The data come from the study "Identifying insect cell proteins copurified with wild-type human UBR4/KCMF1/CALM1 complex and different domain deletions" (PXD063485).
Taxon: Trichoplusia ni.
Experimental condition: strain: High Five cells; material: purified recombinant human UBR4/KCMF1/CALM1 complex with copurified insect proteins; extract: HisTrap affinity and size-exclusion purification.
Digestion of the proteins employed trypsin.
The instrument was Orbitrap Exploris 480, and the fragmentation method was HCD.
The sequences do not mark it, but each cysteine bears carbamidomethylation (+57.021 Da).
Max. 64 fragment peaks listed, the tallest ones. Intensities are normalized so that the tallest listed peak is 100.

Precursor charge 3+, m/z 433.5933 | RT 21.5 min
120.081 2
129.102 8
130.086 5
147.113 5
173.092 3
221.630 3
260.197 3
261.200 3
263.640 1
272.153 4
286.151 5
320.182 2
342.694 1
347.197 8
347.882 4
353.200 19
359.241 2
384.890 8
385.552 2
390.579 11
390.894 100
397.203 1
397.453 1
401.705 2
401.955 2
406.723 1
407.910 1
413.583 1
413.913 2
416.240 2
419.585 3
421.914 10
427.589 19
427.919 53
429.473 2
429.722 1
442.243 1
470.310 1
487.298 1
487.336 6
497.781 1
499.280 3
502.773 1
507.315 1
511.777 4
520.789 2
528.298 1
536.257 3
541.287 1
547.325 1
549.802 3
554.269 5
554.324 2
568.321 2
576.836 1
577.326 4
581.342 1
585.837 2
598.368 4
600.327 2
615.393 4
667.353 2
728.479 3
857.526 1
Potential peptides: {"ERRELQARLK": "99%"}
Calculated monoisotopic mass: 1297.7579 Da
Precursor error: +0.2 ppm
Matched intensity: 41%
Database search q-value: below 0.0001
Source protein: Eukaryotic translation initiation factor 3 subunit A (LOC113502878, A0A7E5WI27)
Protein's organism: Trichoplusia ni
Peaks accounted for: 147.113 = y1, 260.197 = y2, 487.336 = y4, 615.393 = y5, 728.479 = y6, 857.526 = y7, 507.315 = y8(2+), 390.579 = y9(3+), 286.151 = b2, 221.630 = b3(2+), 342.694 = b5(2+), 406.723 = b6(2+), 576.836 = b9(2+), 129.102 = y1-H2O, 130.086 = y1-NH3, 470.310 = y4-NH3, 598.368 = y5-NH3, 554.269 = b4-NH3, 667.353 = b5-NH3, 511.777 = b8-NH3(2+), 568.321 = b9-NH3(2+), 427.589 = precursor-H2O(3+), 427.919 = precursor-NH3(3+)